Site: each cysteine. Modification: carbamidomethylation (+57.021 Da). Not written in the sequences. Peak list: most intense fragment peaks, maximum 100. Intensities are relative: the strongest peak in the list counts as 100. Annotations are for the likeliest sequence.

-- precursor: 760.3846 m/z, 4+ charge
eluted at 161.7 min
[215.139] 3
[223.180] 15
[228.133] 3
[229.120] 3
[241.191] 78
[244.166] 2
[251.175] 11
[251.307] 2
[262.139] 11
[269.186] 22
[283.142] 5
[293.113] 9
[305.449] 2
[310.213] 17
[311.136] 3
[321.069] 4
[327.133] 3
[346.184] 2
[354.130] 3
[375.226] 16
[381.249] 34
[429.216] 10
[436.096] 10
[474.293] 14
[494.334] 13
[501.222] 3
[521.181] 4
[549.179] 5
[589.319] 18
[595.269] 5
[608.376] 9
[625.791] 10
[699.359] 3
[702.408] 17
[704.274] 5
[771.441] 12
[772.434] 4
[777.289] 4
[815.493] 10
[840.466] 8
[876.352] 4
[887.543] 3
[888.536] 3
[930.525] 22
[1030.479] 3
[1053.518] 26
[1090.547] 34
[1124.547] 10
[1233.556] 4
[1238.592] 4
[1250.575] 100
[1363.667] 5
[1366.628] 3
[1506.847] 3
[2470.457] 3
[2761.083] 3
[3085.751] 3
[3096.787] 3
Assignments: 381.25 (b4) | 1053.52 (y9) | 310.21 (b3) | 494.33 (b5) | 771.44 (b7) | 1124.55 (y10) | 608.38 (b6) | 840.47 (b8-H2O) | 283.14 (NAP internal) | 1238.59 (y11) | 699.36 (y6)
Suggested sequence: [+26.0157]-LGLALNYSVFYYEIQNAPEQACHLAK (0.40); else none of these (0.60)

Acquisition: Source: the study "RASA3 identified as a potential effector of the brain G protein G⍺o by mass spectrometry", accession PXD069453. This one is from Mus musculus. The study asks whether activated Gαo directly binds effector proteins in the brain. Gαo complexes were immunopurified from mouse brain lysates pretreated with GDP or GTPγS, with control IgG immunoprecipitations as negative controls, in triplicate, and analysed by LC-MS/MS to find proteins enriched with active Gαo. The sample: material: whole brain lysate immunoprecipitate; treatment: anti-Gαo IP, GTPγS; dose: 100 µM nucleotide; extract: gel plug in-gel tryptic digest. Digested with trypsin. Instrument = Q Exactive Plus; fragmentation = HCD.